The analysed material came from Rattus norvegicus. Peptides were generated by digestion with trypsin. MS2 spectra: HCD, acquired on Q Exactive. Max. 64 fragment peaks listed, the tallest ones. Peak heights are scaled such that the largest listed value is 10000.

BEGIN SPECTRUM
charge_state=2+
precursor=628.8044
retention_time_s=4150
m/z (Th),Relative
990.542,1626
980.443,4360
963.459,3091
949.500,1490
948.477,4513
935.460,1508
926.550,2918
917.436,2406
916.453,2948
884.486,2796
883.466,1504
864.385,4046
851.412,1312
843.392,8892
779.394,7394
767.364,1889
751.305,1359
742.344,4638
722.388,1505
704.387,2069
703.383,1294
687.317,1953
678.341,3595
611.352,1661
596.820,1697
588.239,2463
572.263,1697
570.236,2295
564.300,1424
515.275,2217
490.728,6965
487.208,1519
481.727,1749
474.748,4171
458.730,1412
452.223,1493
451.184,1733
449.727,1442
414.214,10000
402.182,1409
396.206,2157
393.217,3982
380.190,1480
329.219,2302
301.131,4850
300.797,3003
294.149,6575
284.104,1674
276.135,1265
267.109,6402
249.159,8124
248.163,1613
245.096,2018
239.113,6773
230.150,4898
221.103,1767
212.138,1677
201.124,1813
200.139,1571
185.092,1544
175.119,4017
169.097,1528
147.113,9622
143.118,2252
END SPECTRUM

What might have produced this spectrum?
IYHTSFDVM(+15.99)K (99%)

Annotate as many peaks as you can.
147.11 is y1, 230.15 is y2-64, 249.16 is a2, 276.14 is y2-18, 294.15 is y2, 329.22 is y3-64, 393.22 is y3, 396.21 is b3-18, 414.21 is b3, 451.18 is TSFD internal, 458.73 is y8-64^2, 481.73 is y8-18^2, 490.73 is y8^2, 572.26 is y9^2, 742.34 is y6, 779.39 is y7-64, 843.39 is y7, 864.39 is b7, 916.45 is y8-64, 935.46 is a8, 963.46 is b8, 980.44 is y8

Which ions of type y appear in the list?
y1, y2, y3, y6, y7, y8 and y9.